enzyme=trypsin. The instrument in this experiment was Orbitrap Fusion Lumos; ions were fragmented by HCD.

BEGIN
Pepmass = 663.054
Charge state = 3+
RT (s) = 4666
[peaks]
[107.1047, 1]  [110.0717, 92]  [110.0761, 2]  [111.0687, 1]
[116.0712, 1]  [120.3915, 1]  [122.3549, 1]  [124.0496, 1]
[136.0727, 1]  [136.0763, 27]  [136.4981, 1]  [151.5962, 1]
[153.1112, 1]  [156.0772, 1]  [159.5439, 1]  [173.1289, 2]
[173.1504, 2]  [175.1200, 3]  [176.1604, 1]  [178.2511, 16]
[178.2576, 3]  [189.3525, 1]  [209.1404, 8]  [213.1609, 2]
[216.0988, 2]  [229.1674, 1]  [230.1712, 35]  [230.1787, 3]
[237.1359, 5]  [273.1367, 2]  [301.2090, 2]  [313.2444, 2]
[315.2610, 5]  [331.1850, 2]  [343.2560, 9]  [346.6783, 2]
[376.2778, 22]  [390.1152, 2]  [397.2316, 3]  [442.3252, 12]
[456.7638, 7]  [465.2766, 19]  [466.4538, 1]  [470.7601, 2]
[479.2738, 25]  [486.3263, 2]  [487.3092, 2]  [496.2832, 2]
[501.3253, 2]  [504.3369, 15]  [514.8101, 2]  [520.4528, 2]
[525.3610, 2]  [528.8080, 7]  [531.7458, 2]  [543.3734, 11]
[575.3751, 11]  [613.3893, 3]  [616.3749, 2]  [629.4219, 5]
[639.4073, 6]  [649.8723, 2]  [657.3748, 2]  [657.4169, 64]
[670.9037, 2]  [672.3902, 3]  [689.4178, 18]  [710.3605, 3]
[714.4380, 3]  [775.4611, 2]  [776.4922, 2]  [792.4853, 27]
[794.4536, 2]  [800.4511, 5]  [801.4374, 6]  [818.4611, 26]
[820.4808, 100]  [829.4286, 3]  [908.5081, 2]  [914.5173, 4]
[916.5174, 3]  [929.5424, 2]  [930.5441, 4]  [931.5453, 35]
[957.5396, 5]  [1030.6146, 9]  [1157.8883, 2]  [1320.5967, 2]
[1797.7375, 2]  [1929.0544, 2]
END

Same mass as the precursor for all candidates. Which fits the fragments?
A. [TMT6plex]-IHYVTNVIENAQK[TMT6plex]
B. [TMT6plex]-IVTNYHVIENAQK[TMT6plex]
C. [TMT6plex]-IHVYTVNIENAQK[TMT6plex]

B, which is [TMT6plex]-IVTNYHVIENAQK[TMT6plex]. How many b and y ions does each candidate match? 12 for A, 16 for B and 9 for C.

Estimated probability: 0.99
Peaks accounted for: immonium H at 110.0717 | immonium Y at 136.0763 | int. HV-CO at 209.1404 | int. VI at 213.1609 | int. TN at 216.0988 | whole tag at 230.1712 | int. HV at 237.1359 | a1 at 315.2610 | b1 at 343.2560 | y1 at 376.2778 | b2 at 442.3252 | b6-NH3++ at 470.7601 | b6++ at 479.2738 | y2-H2O at 486.3263 | y2-NH3 at 487.3092 | y2 at 504.3369 | b3-H2O at 525.3610 | b7++ at 528.8080 | b3 at 543.3734 | y3 at 575.3751 | a4 at 629.4219 | b4-H2O at 639.4073 | b9++ at 649.8723 | precursor-NH3+++ at 657.3748 | b4 at 657.4169 | y4-NH3 at 672.3902 | y4 at 689.4178 | a5 at 792.4853 | y5-H2O at 800.4511 | y5-NH3 at 801.4374 | y5 at 818.4611 | b5 at 820.4808 | y6-NH3 at 914.5173 | a6 at 929.5424 | y6 at 931.5453 | b6 at 957.5396 | y7 at 1030.6146